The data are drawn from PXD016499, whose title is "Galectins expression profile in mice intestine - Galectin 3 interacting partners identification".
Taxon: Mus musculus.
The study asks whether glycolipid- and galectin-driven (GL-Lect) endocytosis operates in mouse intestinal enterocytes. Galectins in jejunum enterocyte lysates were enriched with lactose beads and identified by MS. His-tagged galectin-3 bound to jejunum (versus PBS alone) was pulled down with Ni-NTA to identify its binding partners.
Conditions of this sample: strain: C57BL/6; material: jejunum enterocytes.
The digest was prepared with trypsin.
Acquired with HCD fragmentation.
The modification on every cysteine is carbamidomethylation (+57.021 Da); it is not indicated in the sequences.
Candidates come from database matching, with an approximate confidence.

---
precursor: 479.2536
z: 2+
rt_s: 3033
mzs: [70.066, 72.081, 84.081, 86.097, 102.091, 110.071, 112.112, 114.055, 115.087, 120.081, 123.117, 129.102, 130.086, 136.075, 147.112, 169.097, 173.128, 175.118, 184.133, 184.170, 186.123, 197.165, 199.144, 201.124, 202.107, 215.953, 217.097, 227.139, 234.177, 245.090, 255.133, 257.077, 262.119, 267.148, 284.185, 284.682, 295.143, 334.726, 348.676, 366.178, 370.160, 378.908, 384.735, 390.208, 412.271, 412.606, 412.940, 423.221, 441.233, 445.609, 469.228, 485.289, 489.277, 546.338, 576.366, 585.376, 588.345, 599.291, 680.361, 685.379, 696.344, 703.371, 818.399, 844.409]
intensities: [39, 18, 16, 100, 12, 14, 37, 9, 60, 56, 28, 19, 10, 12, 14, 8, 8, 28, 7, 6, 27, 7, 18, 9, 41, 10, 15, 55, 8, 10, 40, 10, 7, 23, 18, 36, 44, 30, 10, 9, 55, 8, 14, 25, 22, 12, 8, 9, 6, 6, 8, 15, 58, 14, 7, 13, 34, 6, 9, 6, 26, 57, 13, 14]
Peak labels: {"y1": 175.118, "y3": 390.208, "y4": 489.277, "y5": 588.345, "y6": 703.371, "y7": 818.399, "b2": 255.133, "b3": 370.160, "b4": 469.228, "a1": 112.112, "a2": 227.139, "a4": 441.233, "Imm-V": 72.081, "Imm-L/I": 86.097}
Rank 1: [+26.0157]-IDDVVNTR [85%]
Precursor error: -0.1 ppm
Intensity explained: 39%
Backbone bonds with an ion: 6 of 7
Measured neutral mass: 956.493 Da